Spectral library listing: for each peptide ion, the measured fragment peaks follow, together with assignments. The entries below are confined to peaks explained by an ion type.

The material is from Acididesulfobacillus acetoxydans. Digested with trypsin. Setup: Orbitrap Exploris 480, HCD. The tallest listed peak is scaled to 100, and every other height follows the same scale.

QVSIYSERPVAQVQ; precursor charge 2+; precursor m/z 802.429
101.072 10 a1
130.051 13 y1-NH3
147.077 46 y1
200.105 7 internal AQ
200.140 78 a2
210.125 17 b2-H2O
211.111 9 b2-NH3
228.135 38 b2
246.146 36 y2
297.158 20 b3-H2O
315.168 17 b3
410.242 17 b4-H2O
411.227 7 b4-NH3
641.364 14 y6
670.854 23 b12-H2O^2
720.398 10 b13-H2O^2
793.421 55 prec-H2O^2
797.476 13 y7
926.517 12 y8
946.469 9 b8-NH3
963.496 11 b8
1013.543 52 y9
1142.601 5 b10-NH3
1159.619 12 b10
1176.608 81 y10
1213.638 12 b11-NH3
1230.656 22 b11
1289.687 16 y11
1341.685 23 b12-NH3
1358.704 22 b12
1376.727 100 y12
1429.790 7 a13
1440.768 10 b13-NH3
1457.801 9 b13
1458.784 6 y13-NH3
Assignment confidence: very strong, 99%

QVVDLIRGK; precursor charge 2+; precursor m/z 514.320
101.072 8 a1
129.103 34 y1-H2O
130.088 5 y1-NH3
147.114 5 y1
200.140 44 a2
210.125 12 b2-H2O
215.103 6 internal VD
228.137 17 b2
309.194 5 b3-H2O
351.220 6 y6^2
360.238 7 y3
400.757 11 y7^2
424.219 5 b4-H2O
425.206 7 b4-NH3
441.269 13 b8^2
473.322 19 y4
505.315 100 prec-H2O^2
586.411 31 y5
701.435 67 y6
800.503 96 y7
899.576 7 y8
Assignment confidence: very strong, 99%

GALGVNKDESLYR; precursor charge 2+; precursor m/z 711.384
129.067 7 b2
175.119 27 y1
242.152 14 b3
243.147 8 internal NK
244.130 24 internal KD
271.178 9 a4
299.174 42 b4
321.155 7 y2-NH3
370.247 19 a5
398.242 8 b5
434.244 8 y3-NH3
451.269 12 y3
512.757 19 y8^2
538.297 17 y4
562.293 11 y9^2
590.807 60 y10^2
638.829 11 y11-NH3^2
647.345 52 y11^2
667.347 32 y5
682.869 13 y12^2
702.370 18 prec-H2O^2
702.866 34 prec-NH3^2
782.377 61 y6
910.466 34 y7
1007.474 11 y8-NH3
1024.510 100 y8
1084.575 6 b11
1123.577 22 y9
1180.601 53 y10
Assignment confidence: strong, 90%

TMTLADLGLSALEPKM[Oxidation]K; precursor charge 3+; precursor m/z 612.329
102.055 15 immonium E
104.054 21 immonium M
129.103 92 y1-H2O
130.087 12 y1-NH3
205.102 100 a2
233.098 34 b2
294.147 12 y2
300.160 10 internal LAD
316.130 16 b3-H2O
334.144 13 b3
401.207 20 internal TLAD
519.299 64 y4
584.341 14 y5-CH4SO
648.349 18 y5
694.868 24 y13^2
761.419 18 y6
801.951 28 y15^2
832.453 18 y7
855.504 19 y8-CH4SO
919.500 42 y8
1032.594 13 y9
1089.615 34 y10
Assignment confidence: very strong, 99%